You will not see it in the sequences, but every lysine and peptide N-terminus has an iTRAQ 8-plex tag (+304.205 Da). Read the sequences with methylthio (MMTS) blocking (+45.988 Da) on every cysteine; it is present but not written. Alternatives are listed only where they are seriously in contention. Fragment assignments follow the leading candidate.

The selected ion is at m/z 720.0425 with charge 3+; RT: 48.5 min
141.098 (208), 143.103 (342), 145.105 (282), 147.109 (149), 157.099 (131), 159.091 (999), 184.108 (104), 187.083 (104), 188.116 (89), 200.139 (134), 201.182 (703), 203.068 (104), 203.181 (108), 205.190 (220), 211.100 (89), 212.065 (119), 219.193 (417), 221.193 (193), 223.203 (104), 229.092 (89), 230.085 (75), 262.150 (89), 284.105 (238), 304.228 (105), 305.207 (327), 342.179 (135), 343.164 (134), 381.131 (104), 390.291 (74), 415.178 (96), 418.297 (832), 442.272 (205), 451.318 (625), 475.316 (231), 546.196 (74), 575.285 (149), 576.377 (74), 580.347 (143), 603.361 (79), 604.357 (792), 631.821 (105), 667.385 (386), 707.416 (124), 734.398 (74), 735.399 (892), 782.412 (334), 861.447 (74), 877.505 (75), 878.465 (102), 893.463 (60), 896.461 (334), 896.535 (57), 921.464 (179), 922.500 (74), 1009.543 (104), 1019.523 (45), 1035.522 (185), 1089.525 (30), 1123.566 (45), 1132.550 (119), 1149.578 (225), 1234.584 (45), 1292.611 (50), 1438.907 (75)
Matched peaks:
451.318 y1
667.385 y3
782.412 y4
896.461 y5
1009.543 y6
418.297 b1
475.316 b2
604.357 b3
735.399 b4
921.464 b5
1035.522 b6
1149.578 b7
1132.550 b7-NH3
203.068 internal-DS
229.092 internal-NN
159.091 imm W
Ranking:
1. LGEMWNNLNDSEK (99%)
Theoretical neutral mass: 2157.0986 Da; Precursor mass error: +3.3 ppm; Share of listed intensity explained: 49%; Organism: Homo sapiens; Measured neutral mass: 2157.106 Da; Residues whose order the peaks leave open: S11-E12

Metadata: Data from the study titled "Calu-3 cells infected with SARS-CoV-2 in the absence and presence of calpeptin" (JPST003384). Species: Homo sapiens. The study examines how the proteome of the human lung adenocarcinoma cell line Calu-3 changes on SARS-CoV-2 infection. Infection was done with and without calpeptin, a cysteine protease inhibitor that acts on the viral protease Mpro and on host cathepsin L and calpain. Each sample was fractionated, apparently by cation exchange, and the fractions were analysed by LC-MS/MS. Protease for the digest: trypsin. Spectra from TripleTOF 5600.